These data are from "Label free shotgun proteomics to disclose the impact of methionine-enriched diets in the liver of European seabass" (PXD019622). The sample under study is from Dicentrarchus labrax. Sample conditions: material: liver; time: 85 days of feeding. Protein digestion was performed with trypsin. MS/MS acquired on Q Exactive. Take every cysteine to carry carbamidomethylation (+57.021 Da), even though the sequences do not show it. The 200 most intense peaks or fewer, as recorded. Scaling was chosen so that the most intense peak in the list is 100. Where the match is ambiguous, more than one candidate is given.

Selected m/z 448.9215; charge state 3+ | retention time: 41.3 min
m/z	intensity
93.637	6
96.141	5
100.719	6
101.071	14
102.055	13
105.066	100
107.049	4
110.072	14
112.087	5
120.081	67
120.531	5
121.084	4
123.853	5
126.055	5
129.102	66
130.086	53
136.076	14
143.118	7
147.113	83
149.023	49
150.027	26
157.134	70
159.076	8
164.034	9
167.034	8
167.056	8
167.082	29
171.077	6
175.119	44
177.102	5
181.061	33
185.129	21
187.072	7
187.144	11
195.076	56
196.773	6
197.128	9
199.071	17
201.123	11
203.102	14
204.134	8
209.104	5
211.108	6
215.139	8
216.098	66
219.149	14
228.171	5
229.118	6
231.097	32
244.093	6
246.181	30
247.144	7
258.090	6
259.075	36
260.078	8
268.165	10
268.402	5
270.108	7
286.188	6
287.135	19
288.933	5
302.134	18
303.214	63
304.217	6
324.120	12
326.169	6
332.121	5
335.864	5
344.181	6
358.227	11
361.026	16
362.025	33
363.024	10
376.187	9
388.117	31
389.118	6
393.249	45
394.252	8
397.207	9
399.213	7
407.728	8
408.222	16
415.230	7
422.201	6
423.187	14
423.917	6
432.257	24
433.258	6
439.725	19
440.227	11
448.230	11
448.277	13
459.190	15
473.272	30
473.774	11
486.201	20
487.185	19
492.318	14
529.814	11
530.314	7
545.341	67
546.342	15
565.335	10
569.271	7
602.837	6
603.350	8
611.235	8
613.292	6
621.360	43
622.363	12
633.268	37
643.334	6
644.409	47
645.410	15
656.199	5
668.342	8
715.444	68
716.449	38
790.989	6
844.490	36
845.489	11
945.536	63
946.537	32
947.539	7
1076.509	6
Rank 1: SQAITEAVLEKR
Confidence in the match: 0.99
Runners-up: none in contention
Modified residues: none | Calculated monoisotopic mass: 1343.7409 Da | Precursor error: +1.3 ppm | Share of listed intensity explained: 34% | Backbone bonds with an ion: 10 of 11 | Taxon: Dicentrarchus labrax | Order not shown by the fragments: S1-Q2
Assigned peaks: {"101.071": "Q immonium", "102.055": "E immonium", "112.087": "R-NH3 immonium", "175.119": "y1", "199.071": "b2-NH3", "216.098": "b2", "270.108": "b3-NH3", "286.188": "y2-NH3", "287.135": "b3", "302.134": "TEA internal", "303.214": "y2", "304.217": "y2 isotope", "326.169": "ITE-H2O internal", "344.181": "ITE internal", "358.227": "y6++", "415.230": "y3-NH3", "432.257": "y3", "433.258": "y3 isotope", "473.272": "y8++", "473.774": "y8++ isotope", "529.814": "y9++", "530.314": "y9++ isotope", "545.341": "y4", "546.342": "y4 isotope", "565.335": "y10++", "644.409": "y5", "645.410": "y5 isotope", "715.444": "y6", "716.449": "y6 isotope", "844.490": "y7", "845.489": "y7 isotope", "945.536": "y8", "946.537": "y8 isotope", "947.539": "y8 2nd isotope"}